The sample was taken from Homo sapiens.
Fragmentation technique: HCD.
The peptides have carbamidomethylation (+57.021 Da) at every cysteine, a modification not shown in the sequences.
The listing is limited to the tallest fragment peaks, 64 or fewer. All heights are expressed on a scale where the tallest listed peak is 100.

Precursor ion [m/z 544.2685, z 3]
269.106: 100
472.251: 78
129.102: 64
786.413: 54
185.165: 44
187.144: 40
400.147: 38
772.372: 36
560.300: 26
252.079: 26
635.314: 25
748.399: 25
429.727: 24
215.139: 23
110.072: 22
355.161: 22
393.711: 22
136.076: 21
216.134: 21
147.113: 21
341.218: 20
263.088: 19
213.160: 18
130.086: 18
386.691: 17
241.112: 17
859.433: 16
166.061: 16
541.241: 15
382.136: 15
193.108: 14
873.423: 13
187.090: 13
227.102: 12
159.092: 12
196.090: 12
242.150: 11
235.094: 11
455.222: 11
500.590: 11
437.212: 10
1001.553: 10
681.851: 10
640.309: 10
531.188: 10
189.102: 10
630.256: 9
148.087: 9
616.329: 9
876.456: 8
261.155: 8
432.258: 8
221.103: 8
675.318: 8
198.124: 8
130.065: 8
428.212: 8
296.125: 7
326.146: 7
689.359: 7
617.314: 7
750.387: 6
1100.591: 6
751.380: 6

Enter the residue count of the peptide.
Residues: 13.

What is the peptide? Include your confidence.
MHMMVSKPEQWVK 99%

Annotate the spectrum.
{"269.106": "b2", "129.102": "y1-H2O", "786.413": "y6", "400.147": "b3", "110.072": "immonium H", "355.161": "int(PEQ)", "393.711": "y6++", "147.113": "y1", "130.086": "y1-NH3", "241.112": "a2", "541.241": "int(PEQW)", "382.136": "b3-H2O", "159.092": "immonium W", "500.590": "y12+++", "681.851": "y11++", "640.309": "int(PEQWV)", "531.188": "b4", "630.256": "b5", "616.329": "y10++", "432.258": "y3", "689.359": "y5"}